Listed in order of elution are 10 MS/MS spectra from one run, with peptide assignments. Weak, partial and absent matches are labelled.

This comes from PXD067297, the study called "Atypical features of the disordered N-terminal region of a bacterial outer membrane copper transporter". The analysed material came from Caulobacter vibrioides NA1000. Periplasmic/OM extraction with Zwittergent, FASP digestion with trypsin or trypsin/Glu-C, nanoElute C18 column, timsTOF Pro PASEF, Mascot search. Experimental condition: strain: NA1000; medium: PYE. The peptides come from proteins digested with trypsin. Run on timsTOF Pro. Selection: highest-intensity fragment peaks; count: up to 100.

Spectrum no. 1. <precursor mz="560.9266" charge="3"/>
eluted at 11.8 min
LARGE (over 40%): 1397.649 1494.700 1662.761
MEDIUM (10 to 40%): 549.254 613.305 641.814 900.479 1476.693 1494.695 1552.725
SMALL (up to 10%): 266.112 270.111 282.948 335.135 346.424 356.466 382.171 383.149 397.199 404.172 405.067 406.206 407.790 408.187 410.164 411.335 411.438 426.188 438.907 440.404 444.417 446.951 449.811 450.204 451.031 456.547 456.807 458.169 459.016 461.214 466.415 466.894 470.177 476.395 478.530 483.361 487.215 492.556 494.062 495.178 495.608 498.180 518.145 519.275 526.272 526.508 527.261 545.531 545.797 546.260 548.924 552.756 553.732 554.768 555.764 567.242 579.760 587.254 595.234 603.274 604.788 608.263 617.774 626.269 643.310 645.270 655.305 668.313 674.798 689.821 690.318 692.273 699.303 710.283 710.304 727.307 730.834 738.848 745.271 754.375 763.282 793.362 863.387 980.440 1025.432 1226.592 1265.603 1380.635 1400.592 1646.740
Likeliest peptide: EGPN[+0.9840]GGMHPNKADEVK - 0.80
Marked peaks: 900.479 [y8+] | 519.275 [y9++] | 613.305 [y11++] | 641.814 [y12++] | 1397.649 [y13+] | 1494.700 [y14+] | 604.788 [y11-NH3++] | 1265.603 [y12-NH3+] | 690.318 [y13-H2O++] | 1476.693 [y14-H2O+] | 738.848 [y14-H2O++] | 266.112 [b3-H2O+] | 763.282 [b8-H2O+] | 587.254 [b12-H2O++] | 645.270 [b13-NH3++] | 270.111 [int. GPN[+0.9840]] | 383.149 [int. GGMH] | 458.169 [int. PN[+0.9840]GGM] | 595.234 [int. PN[+0.9840]GGMH] | 655.305 [int. PNKADE]

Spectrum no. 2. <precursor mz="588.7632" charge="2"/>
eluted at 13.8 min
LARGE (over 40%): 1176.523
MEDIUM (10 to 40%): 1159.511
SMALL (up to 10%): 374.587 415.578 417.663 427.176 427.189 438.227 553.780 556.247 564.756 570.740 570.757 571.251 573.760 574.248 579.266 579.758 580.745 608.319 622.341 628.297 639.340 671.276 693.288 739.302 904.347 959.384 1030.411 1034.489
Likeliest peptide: DRNELSYGAK and an aluminium ion in place of three protons (+23.958 Da), position not fixed by the fragments - 0.40
Marked peaks: 438.227 [y4+] | 739.302 [b6+] | 959.384 [b8+] | 1030.411 [b9+] | 579.758 [parent-H2O++] | 1176.523 [parent+]

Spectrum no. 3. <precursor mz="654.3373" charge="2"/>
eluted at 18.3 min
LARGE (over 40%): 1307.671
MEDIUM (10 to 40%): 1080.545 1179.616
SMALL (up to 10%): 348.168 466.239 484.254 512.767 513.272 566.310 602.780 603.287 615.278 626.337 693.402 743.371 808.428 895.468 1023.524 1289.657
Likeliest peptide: GAVGGASDKVTW[+3.9949]R - 0.85
Mass error: -2.2 ppm | Protein's organism: Caulobacter vibrioides
Marked peaks: 466.239 [y3+] | 693.402 [y5+] | 808.428 [y6+] | 895.468 [y7+] | 1023.524 [y9+] | 1080.545 [y10+] | 1179.616 [y11+] | 615.278 [b8+] | 743.371 [b9+] | 348.168 [y2-NH3+] | 1307.671 [parent+]

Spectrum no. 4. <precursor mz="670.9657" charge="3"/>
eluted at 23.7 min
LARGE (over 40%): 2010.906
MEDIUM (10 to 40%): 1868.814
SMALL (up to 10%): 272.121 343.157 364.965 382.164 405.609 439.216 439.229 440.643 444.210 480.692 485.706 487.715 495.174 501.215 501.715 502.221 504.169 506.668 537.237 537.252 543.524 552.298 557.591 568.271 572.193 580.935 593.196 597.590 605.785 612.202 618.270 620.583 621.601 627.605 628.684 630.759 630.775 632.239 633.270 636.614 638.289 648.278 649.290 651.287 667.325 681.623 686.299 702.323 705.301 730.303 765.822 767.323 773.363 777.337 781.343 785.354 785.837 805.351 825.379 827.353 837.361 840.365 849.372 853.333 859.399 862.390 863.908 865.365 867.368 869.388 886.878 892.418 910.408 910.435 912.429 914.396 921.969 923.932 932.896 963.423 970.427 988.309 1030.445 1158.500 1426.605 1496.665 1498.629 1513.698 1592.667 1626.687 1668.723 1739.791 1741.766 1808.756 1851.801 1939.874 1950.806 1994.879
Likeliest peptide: AAEATAAGAEHVGADDLYEK, carrying a sodium ion in place of a proton (+21.982 Da) at an undetermined site - 0.90
Protein's organism: Caulobacter vibrioides
Marked peaks: 439.216 [y3+] | 552.298 [y4+] | 667.325 [y5+] | 910.408 [y8+] | 649.290 [y11++] | 1496.665 [y14+] | 1668.723 [y16+] | 1739.791 [y17+] | 1868.814 [y18+] | 1939.874 [y19+] | 970.427 [y19++] | 272.121 [b3+] | 343.157 [b4+] | 444.210 [b5+] | 865.365 [b10+] | 501.715 [b11++] | 1158.500 [b13+] | 730.303 [b16++] | 932.896 [b19++] | 892.418 [y8-H2O+] | 1851.801 [y18-NH3+] | 568.271 [b7-H2O+] | 837.361 [a10+]

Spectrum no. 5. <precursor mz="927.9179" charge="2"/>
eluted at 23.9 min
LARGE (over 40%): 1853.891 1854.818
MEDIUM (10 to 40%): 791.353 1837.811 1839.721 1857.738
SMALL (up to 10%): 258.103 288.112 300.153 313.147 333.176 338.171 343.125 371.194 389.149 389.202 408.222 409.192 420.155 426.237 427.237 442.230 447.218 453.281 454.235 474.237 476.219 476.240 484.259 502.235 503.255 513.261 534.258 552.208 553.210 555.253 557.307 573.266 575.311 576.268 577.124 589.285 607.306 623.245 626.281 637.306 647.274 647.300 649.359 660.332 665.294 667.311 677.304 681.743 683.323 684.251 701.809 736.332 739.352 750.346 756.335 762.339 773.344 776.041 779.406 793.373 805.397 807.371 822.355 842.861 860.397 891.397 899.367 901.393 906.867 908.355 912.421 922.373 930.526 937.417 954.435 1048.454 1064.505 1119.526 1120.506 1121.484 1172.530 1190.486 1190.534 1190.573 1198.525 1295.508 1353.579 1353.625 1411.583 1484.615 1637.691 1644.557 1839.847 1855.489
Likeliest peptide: LGEAMYAAQ[+0.9840]QGSAEGGDAK - 0.85 / LGEAMYAAQQ[+0.9840]GSAEGGDAK - 0.10
Same sequence; the site is what is uncertain.
Mass error: +6.0 ppm | Protein's organism: Caulobacter vibrioides
Marked peaks (first sequence): 333.176 [y3+] | 447.218 [y5+] | 576.268 [y6+] | 647.300 [y7+] | 791.353 [y9+] | 1048.454 [y11+] | 1190.534 [y13+] | 1353.579 [y14+] | 677.304 [y14++] | 1484.615 [y15+] | 842.861 [y17++] | 300.153 [b3+] | 371.194 [b4+] | 502.235 [b5+] | 665.294 [b6+] | 736.332 [b7+] | 807.371 [b8+] | 1121.484 [b11+] | 1637.691 [b17+] | 773.344 [y9-H2O+] | 901.393 [y10-H2O+] | 1172.530 [y13-H2O+] | 647.274 [b6-H2O+] | 474.237 [a5+] | 637.306 [a6+] | 1854.818 [parent+]

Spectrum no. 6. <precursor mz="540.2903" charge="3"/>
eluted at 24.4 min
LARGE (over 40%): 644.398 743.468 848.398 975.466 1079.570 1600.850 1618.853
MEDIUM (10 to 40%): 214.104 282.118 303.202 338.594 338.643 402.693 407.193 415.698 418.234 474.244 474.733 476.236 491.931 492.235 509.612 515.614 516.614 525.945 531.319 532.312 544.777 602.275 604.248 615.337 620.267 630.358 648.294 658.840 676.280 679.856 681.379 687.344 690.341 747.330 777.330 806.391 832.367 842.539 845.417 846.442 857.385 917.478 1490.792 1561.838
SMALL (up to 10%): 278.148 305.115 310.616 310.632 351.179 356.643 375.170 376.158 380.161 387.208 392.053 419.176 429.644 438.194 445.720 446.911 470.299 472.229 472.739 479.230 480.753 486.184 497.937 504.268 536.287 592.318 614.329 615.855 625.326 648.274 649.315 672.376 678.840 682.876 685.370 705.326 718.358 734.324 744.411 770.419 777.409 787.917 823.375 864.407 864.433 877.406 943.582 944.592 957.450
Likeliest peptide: GAESHH[+57.0215]TVVLIDGVK - 0.35 / GAESH[+57.0215]HTVVLIDGVK - 0.35
Same sequence; the site is what is uncertain.
Marked peaks (first sequence): 303.202 [y3+] | 418.234 [y4+] | 531.319 [y5+] | 644.398 [y6+] | 743.468 [y7+] | 842.539 [y8+] | 943.582 [y9+] | 681.379 [y12++] | 1490.792 [y13+] | 1561.838 [y14+] | 676.280 [b6+] | 338.643 [b6++] | 777.330 [b7+] | 975.466 [b9+] | 544.777 [b10++] | 658.840 [b12++] | 687.344 [b13++] | 672.376 [y12-H2O++] | 380.161 [b7-H2O++] | 957.450 [b9-H2O+] | 479.230 [b9-H2O++] | 592.318 [b11-H2O++] | 1618.853 [parent+] | 419.176 [int. SHH[+57.0215]]

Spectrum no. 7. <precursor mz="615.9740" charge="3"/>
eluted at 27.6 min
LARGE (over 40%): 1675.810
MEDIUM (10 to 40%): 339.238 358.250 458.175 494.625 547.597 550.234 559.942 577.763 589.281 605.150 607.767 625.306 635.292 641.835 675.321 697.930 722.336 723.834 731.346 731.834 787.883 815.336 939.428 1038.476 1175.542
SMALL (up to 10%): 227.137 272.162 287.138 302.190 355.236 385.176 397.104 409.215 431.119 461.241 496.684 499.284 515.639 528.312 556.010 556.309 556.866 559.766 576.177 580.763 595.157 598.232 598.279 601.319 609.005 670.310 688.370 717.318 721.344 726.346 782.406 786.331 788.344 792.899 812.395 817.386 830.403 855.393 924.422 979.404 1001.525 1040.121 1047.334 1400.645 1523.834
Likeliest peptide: GITINTAHVE[+57.0215]YETANR - 0.40 / GITINTAHVEYE[+57.0215]TANR - 0.30
Same sequence; the site is what is uncertain.
Marked peaks (first sequence): 461.241 [y4+] | 939.428 [y7+] | 1038.476 [y8+] | 1175.542 [y9+] | 731.346 [y12++] | 787.883 [y13++] | 1675.810 [y14+] | 272.162 [b3+] | 499.284 [b5+] | 287.138 [y5-NH3++] | 722.336 [y12-H2O++]

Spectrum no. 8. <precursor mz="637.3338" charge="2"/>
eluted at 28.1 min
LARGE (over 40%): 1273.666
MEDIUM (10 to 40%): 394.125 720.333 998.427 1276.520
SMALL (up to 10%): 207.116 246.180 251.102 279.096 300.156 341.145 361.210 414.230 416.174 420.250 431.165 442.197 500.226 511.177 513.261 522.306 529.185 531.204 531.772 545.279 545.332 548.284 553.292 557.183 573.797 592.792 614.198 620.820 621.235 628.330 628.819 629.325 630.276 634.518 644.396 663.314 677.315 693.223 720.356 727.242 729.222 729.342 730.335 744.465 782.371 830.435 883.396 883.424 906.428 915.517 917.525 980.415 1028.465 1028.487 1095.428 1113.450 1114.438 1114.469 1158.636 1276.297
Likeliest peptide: N[+0.9840]DKGDVVALDVK - 0.90
Mass error: -2.4 ppm | Protein's organism: Caulobacter vibrioides
Marked peaks: 246.180 [y2+] | 361.210 [y3+] | 545.332 [y5+] | 644.396 [y6+] | 915.517 [y9+] | 522.306 [y10++] | 1158.636 [y11+] | 416.174 [b4+] | 531.204 [b5+] | 630.276 [b6+] | 729.342 [b7+] | 1028.487 [b10+] | 341.145 [b3-H2O+] | 782.371 [b8-H2O+] | 628.330 [parent-H2O++] | 628.819 [parent-NH3++] | 1273.666 [parent+]

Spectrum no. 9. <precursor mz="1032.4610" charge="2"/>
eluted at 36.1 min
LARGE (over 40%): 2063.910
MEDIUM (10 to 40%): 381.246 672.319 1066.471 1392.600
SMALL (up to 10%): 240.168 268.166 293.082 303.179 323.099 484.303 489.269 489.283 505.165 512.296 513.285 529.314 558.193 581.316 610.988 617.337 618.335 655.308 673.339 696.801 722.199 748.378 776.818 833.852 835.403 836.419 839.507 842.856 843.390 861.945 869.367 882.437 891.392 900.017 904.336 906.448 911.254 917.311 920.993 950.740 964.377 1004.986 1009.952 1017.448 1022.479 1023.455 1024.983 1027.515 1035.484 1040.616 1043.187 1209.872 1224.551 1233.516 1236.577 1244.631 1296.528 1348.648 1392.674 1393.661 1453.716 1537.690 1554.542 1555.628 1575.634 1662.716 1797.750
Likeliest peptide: [+57.0215]-PLLMC[+57.0215]PNC[+57.0215]DASMQSVQR - 0.75
Marked peaks: 303.179 [y2+] | 489.283 [y4+] | 617.337 [y5+] | 748.378 [y6+] | 835.403 [y7+] | 906.448 [y8+] | 1392.600 [y12+] | 696.801 [y12++] | 776.818 [y13++] | 268.166 [b2+] | 381.246 [b3+] | 512.296 [b4+] | 672.319 [b5+] | 1575.634 [b13+] | 240.168 [a2+] | 1023.455 [parent-H2O++] | 2063.910 [parent+]

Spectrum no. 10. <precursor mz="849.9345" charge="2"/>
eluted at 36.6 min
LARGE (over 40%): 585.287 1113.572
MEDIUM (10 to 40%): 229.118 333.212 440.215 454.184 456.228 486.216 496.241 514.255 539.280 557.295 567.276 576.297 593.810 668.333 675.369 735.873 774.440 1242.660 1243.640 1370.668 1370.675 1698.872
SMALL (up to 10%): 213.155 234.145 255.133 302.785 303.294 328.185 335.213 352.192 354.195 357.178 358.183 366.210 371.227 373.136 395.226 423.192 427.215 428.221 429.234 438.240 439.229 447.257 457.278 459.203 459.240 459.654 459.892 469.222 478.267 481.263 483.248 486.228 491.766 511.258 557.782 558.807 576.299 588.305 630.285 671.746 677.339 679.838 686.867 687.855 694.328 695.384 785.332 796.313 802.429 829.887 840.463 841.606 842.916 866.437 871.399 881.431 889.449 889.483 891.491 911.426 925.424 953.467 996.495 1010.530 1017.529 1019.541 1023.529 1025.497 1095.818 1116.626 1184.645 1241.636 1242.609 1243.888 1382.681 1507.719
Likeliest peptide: DLVEGAPQNVVENVSK with an M+1 precursor - 0.90
Protein's organism: Caulobacter vibrioides
Marked peaks: 234.145 [y2+] | 333.212 [y3+] | 447.257 [y4+] | 576.299 [y5+] | 675.369 [y6+] | 774.440 [y7+] | 1113.572 [y10+] | 557.295 [y10++] | 1184.645 [y11+] | 1241.636 [y12+] | 1370.675 [y13+] | 229.118 [b2+] | 328.185 [b3+] | 514.255 [b5+] | 585.287 [b6+] | 1023.529 [b10+] | 677.339 [y13-NH3++] | 496.241 [b5-H2O+] | 567.276 [b6-H2O+] | 357.178 [int. VEGA] | 439.229 [int. PQNV]